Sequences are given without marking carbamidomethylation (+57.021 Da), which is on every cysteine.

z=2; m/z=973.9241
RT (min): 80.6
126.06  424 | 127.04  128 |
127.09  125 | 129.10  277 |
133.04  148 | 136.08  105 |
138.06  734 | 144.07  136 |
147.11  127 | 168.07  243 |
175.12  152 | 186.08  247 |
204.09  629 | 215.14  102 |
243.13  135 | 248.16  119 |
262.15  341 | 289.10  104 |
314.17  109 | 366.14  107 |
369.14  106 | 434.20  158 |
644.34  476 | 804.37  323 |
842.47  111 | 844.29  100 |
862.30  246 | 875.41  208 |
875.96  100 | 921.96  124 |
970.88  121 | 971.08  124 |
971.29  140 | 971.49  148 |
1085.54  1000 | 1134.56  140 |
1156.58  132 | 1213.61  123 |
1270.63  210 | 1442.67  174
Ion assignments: 175.12: y1 +R, 262.15: y2 +S, 434.20: y4 +GD, 644.34: y6 +PI, 804.37: y7 +C, 875.41: y8 +A, 1085.54: y10 +PL, 1156.58: y11 +A, 1213.61: y12 +G, 1270.63: y13 +G, 1442.67: y15 +GD, 862.30: b9, 844.29: b9-H2O, 289.10: internal CQ, 133.04: imm(C(cam))
Best candidate: DTCQGDGGAPLACPIGDSR
Probability: 99%
Mods: only the fixed ones
Mass error: +4.0 ppm
Share of listed intensity explained: 44%
Source protein: Phenoloxidase-activating factor 2 (733001, Q1HPQ5)
Residues: 333-351
Neutral mass: 1945.834 Da
Stretches of unproven order: D1-Q4, G5-D6, P10-L11, P14-I15, G16-D17

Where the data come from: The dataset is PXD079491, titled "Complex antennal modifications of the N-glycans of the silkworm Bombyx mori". The specimen is from Bombyx mori. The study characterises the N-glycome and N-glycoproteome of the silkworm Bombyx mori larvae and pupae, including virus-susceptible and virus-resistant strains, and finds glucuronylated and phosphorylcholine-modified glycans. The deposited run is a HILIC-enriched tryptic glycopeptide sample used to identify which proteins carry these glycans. Recorded for this sample: extract: HILIC glycopeptide enrichment, trypsin in-solution digest. Digestion was done with trypsin. The instrument in this experiment was Q Exactive HF; ions were fragmented by HCD.